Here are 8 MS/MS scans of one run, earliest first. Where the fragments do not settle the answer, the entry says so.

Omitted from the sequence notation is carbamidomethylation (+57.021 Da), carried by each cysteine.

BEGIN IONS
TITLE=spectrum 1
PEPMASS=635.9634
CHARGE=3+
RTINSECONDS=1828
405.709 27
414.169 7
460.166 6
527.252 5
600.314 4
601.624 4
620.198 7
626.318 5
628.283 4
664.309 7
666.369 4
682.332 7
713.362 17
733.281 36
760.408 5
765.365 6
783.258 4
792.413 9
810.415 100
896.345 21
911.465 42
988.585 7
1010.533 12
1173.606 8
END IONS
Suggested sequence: ICDSQEYVTPSDNIHK
Chance of being right: 90%
Mass error: +5.7 ppm
Share of listed intensity explained: 83%
Assignments: {"y5": 626.32, "y6": 713.36, "y7": 810.42, "y7²⁺": 405.71, "y8": 911.47, "y9": 1010.53, "y10": 1173.61, "b6": 733.28, "b7": 896.35, "y7-H2O": 792.41, "int(DSQE)": 460.17, "int(PSDNI)": 527.25, "int(PSDNIH)": 664.31}

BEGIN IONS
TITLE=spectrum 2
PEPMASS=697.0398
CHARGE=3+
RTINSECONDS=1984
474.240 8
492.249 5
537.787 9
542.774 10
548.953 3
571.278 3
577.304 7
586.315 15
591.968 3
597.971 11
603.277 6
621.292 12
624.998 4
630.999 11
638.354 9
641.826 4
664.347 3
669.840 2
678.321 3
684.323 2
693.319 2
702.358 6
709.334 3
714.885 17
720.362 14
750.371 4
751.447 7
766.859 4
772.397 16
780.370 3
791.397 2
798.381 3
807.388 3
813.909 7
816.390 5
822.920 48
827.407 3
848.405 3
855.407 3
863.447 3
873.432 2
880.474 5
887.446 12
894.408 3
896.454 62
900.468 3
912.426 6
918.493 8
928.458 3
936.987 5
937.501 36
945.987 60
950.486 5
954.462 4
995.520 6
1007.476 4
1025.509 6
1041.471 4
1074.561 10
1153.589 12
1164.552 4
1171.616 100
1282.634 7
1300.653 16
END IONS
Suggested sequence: VVVFTDKEPHGEIYTNLK
Chance of being right: 99%
Mass error: +4.0 ppm
Share of listed intensity explained: 75%
From protein: Protein TIC 214 (TIC214, P56785)
Assignments: {"y5": 638.35, "y6": 751.45, "y7": 880.47, "y8": 937.50, "y9": 1074.56, "y9²⁺": 537.79, "y10": 1171.62, "y10²⁺": 586.32, "y11": 1300.65, "y12²⁺": 714.89, "y13²⁺": 772.40, "y14²⁺": 822.92, "y15²⁺": 896.45, "y15³⁺": 597.97, "y16²⁺": 945.99, "y17²⁺": 995.52, "b8": 918.49, "b12²⁺": 669.84, "y7-NH3": 863.45, "y10-H2O": 1153.59, "y10-H2O²⁺": 577.30, "y11-H2O": 1282.63, "y11-H2O²⁺": 641.83, "y14-H2O²⁺": 813.91, "y15-H2O²⁺": 887.45, "y16-H2O²⁺": 936.99, "int(FTDK)": 492.25}

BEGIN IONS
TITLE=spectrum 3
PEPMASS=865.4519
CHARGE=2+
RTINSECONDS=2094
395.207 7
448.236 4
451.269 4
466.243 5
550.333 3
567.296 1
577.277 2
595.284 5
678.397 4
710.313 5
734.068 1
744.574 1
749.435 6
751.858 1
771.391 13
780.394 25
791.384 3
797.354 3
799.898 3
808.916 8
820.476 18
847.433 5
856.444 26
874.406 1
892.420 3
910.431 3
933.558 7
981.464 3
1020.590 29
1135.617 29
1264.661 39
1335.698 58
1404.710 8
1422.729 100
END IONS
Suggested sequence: LGHSAEDSIAAQVLYR
Chance of being right: 99%
Mass error: +5.6 ppm
Share of listed intensity explained: 97%
Assignments: {"y3": 451.27, "y4": 550.33, "y5": 678.40, "y6": 749.44, "y7": 820.48, "y8": 933.56, "y9": 1020.59, "y10": 1135.62, "y11": 1264.66, "y12": 1335.70, "y13": 1422.73, "y14²⁺": 780.39, "y15²⁺": 808.92, "b4": 395.21, "b5": 466.24, "b6": 595.28, "b7": 710.31, "b8": 797.35, "b9": 910.43, "b10": 981.46, "y13-H2O": 1404.71, "y14-H2O²⁺": 771.39, "y15-H2O²⁺": 799.90, "b5-H2O": 448.24, "b6-H2O": 577.28, "b9-H2O": 892.42, "a6": 567.30, "p-H2O²⁺": 856.44}

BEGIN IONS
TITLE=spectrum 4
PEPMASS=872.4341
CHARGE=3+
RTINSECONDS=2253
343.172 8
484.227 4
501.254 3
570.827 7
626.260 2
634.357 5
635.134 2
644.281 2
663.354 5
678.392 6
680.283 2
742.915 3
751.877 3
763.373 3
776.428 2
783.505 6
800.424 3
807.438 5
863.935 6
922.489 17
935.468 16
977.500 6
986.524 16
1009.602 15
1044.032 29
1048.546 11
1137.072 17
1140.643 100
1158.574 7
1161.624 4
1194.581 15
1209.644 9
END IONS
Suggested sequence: LNDWNEVMEESKPGPLLTTQSAR
Chance of being right: 90%
Mass error: +4.1 ppm
Share of listed intensity explained: 61%
Assignments: {"y6": 663.35, "y7": 776.43, "y11": 1140.64, "y11²⁺": 570.83, "y13²⁺": 678.39, "y14²⁺": 742.92, "y15²⁺": 807.44, "y17²⁺": 922.49, "y19²⁺": 1044.03, "y20²⁺": 1137.07, "y21²⁺": 1194.58, "b5-NH3": 626.26}

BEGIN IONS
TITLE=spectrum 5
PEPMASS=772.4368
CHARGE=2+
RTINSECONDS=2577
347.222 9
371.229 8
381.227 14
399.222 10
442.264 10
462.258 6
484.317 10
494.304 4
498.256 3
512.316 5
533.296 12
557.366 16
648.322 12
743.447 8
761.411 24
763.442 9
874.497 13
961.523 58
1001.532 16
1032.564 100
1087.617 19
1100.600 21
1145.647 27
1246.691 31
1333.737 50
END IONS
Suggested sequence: LPSTIASLLDADSLK
Chance of being right: 99%
Mass error: +5.5 ppm
Share of listed intensity explained: 76%
Assignments: {"y4": 462.26, "y5": 533.30, "y6": 648.32, "y7": 761.41, "y8": 874.50, "y9": 961.52, "y10": 1032.56, "y11": 1145.65, "y12": 1246.69, "y13": 1333.74, "b4": 399.22, "b5": 512.32, "b5-H2O": 494.30, "a4": 371.23, "a5": 484.32, "p-H2O²⁺": 763.44}

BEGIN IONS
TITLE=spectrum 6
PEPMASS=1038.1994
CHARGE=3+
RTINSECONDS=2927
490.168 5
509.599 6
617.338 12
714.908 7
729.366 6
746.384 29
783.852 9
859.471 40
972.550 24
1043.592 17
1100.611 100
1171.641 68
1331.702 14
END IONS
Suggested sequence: IIELNNNM[+15.9949]IDYSGFTSLAGALLENNTIR
Chance of being right: 90%
Mass error: +7.0 ppm
Share of listed intensity explained: 86%
Assignments: {"y5": 617.34, "y6": 746.38, "y7": 859.47, "y8": 972.55, "y9": 1043.59, "y10": 1100.61, "y11": 1171.64}

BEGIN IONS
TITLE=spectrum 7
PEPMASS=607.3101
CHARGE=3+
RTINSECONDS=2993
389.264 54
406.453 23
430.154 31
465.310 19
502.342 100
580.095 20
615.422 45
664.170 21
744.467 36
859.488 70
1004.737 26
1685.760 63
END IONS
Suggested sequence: DANEIFGDVDELLTIR
Chance of being right: 90%
Mass error: +4.7 ppm
Share of listed intensity explained: 56%
Assignments: {"y4": 502.34, "y5": 615.42, "y6": 744.47, "y7": 859.49, "b4": 430.15}

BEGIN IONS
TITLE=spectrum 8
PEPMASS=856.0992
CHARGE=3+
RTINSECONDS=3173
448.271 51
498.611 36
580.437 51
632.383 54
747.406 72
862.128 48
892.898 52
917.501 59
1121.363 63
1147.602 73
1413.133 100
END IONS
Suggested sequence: EPATLLEYSMNAVTEGIDAIATTR
Chance of being right: 60%
Assignments: {"y6": 632.38, "y7": 747.41, "y9": 917.50, "y11": 1147.60}

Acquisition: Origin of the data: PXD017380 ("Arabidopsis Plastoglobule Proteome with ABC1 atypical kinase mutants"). Sample species: Arabidopsis thaliana. The study asks how loss of ABC1 atypical kinases changes the protein composition of chloroplast plastoglobules and thylakoids in Arabidopsis. Wild type and null mutants abc1k1, abc1k3 and abc1k6 were grown on soil, and plastoglobule and thylakoid proteins were separated on two gels (biological replicates). Each lane was cut into gel slices and analysed by label-free LC-MS/MS. Recorded for this sample: strain: Col-0; time: 2.5 weeks growth; medium: soil, 16 hour photoperiod. Protein digestion was performed with trypsin. The instrument used was Q Exactive.